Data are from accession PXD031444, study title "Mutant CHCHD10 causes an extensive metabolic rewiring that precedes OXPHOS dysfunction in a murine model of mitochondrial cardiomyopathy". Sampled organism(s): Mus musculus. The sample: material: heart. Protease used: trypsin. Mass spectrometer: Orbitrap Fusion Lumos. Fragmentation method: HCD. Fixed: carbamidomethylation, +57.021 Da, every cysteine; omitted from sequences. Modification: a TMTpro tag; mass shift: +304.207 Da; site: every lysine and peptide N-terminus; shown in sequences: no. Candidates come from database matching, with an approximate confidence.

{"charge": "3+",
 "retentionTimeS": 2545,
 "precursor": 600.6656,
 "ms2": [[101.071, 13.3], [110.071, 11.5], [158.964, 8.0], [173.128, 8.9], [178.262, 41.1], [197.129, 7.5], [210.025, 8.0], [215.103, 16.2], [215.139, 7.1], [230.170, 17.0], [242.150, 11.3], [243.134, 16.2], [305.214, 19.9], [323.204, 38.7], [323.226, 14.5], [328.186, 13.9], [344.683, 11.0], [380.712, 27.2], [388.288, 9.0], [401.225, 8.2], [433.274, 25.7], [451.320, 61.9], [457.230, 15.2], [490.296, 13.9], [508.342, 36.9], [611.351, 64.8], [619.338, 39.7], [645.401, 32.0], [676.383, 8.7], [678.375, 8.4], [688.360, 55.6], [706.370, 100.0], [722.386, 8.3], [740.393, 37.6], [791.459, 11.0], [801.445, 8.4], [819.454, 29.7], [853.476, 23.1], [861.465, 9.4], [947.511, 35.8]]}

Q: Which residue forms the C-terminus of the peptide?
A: Lysine (K)

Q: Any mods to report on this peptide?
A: No, nothing to report.

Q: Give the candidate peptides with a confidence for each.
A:
- QGESIQLECK (0.99)

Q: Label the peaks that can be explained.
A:
- 706.370: b4
- 611.351: y2
- 451.320: y1
- 688.360: b4-H2O
- 619.338: b3
- 740.393: y3
- 947.511: b6
- 819.454: b5
- 433.274: b1
- 853.476: y4
- 305.214: whole tag
- 243.134: internal LE
- 490.296: b2
- 101.071: immonium Q
- 242.150: internal IQ
- 791.459: a5
- 678.375: a4
- 801.445: b5-H2O
- 722.386: y3-H2O
- 215.139: internal LE-CO

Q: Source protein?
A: Titin (Ttn, A2ASS6), residues 7266 to 7275.

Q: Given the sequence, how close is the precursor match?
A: Expected m/z 600.6654; deviation +0.3 ppm.

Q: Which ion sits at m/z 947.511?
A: The peak at m/z 947.511 is b6: the first 6 residues (QGESIQ), charge 1+.

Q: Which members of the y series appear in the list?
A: y1, y2, y3 and y4.